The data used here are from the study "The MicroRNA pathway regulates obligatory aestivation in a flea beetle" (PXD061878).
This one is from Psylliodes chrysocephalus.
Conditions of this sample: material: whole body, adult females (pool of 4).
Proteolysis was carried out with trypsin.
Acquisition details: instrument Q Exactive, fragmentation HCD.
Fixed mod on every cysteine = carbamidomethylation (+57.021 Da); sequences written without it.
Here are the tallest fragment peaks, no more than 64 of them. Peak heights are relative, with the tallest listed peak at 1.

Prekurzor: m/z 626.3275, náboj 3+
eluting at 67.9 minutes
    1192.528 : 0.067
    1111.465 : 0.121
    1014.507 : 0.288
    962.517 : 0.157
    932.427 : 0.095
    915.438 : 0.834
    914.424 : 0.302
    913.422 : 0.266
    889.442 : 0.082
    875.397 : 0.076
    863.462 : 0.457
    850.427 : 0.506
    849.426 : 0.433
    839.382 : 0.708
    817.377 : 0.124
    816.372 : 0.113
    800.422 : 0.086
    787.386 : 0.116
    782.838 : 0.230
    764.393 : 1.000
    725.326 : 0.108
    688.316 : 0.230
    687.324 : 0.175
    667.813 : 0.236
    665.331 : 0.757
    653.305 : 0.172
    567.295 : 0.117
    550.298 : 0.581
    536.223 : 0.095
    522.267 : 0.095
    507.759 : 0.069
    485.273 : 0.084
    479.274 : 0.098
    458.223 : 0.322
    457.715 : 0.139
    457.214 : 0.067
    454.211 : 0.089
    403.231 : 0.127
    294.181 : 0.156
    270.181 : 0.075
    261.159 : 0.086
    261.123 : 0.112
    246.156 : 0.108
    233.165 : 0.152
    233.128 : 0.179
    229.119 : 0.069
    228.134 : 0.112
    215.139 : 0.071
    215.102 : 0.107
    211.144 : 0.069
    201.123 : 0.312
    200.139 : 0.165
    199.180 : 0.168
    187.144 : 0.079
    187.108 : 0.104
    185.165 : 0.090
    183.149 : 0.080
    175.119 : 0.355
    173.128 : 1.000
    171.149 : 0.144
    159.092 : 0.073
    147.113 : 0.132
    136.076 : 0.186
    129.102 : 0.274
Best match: NLKESDIDVVVDFIDR [99%]
Modifications: none
Calculated mass: 1875.9578 Da
Error: +1.5 ppm
Taxon: Psylliodes chrysocephalus
Annotation:
175.119	y1
403.231	y3
550.298	y4
665.331	y5
764.393	y6
863.462	y7
962.517	y8
228.134	b2
485.273	b4
687.324	b6
800.422	b7
915.438	b8
458.223	b8^2
1014.507	b9
507.759	b9^2
200.139	a2
Probable co-eluting peptide: GFRPLYDIPYMFEAR (3+), giving y2 246.156, y4 522.267, y5 653.305, y6 816.372, b7 849.426, y7 913.422